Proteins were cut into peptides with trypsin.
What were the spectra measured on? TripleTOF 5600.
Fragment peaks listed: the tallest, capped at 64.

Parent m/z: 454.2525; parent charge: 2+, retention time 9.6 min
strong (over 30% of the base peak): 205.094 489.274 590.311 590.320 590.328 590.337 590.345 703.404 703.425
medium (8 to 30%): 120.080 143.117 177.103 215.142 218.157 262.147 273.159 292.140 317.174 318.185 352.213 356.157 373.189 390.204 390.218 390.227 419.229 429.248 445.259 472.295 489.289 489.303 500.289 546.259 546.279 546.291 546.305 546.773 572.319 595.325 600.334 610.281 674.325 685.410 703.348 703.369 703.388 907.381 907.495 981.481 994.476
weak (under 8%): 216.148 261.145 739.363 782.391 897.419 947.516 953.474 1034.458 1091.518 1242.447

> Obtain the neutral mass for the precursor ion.
The expression (m/z − 1.00728) × 2 evaluates to 906.490 Da.

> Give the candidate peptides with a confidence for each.
GFITVQSR
P(correct): 0.98

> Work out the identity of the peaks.
y5 at 590.328, y4 at 489.274, y6 at 703.404, b2 at 205.094, y3 at 390.204, a2 at 177.103, Imm-F at 120.080, b3 at 318.185, b4 at 419.229, y6^2 at 352.213, y5-H2O at 572.319, y3-NH3 at 373.189, b5-H2O at 500.289, y2 at 262.147, precursor at 907.495, y6-H2O at 685.410

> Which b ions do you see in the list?
b2, b3 and b4.